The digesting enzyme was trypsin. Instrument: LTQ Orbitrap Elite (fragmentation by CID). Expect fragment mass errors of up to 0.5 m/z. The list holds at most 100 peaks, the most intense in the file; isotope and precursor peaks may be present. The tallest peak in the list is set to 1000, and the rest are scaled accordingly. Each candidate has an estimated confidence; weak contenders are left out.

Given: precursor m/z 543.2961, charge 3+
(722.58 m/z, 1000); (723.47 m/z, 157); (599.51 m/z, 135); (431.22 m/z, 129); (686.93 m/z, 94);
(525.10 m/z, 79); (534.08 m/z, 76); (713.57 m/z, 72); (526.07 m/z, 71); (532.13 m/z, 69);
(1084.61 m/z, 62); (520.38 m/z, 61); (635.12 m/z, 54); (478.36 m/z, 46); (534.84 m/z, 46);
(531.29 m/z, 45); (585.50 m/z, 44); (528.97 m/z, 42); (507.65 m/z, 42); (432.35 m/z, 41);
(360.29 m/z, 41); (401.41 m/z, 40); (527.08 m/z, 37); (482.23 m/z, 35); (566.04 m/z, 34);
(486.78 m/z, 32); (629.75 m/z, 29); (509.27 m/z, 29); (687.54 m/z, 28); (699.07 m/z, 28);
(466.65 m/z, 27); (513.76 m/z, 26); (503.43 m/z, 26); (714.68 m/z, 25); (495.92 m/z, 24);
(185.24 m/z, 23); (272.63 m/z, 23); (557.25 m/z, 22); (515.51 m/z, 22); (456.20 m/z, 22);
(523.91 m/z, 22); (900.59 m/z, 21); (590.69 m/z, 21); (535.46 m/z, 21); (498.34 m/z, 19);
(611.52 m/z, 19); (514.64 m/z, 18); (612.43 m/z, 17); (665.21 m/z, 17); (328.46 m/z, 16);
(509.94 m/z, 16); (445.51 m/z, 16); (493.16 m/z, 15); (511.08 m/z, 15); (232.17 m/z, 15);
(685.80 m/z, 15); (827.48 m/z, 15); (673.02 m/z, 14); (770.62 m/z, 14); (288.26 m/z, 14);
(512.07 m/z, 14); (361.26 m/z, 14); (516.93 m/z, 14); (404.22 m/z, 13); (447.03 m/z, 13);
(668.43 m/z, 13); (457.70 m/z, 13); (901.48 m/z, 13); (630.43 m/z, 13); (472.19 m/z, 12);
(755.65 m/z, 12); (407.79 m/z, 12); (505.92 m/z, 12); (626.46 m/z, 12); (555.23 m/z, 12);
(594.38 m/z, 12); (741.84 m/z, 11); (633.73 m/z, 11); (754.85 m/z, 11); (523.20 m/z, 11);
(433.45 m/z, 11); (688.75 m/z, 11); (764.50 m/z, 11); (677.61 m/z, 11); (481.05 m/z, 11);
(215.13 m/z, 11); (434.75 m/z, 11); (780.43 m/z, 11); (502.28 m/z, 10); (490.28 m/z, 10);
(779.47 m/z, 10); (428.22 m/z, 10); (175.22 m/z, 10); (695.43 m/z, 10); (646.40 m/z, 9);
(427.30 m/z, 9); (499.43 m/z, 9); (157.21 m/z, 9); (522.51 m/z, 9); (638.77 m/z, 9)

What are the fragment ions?
360.29 -> y3 +QGR | 431.22 -> y4 +A | 401.41 -> y7 2+ +KEL | 509.27 -> y9 2+ +TD | 566.04 -> y10 2+ +L | 686.93 -> y12 2+ +NQ | 722.58 -> y13 2+ +A | 185.24 -> b2 +AL | 478.36 -> b9 2+ | 1084.61 -> b10 +E | 599.51 -> b11 2+ +L | 635.12 -> b12 2+ +A | 699.07 -> b13 2+ +Q | 361.26 -> y3 isotope | 432.35 -> y4 isotope

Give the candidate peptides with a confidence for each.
{"ALANQLTDKELAQGR": 0.99}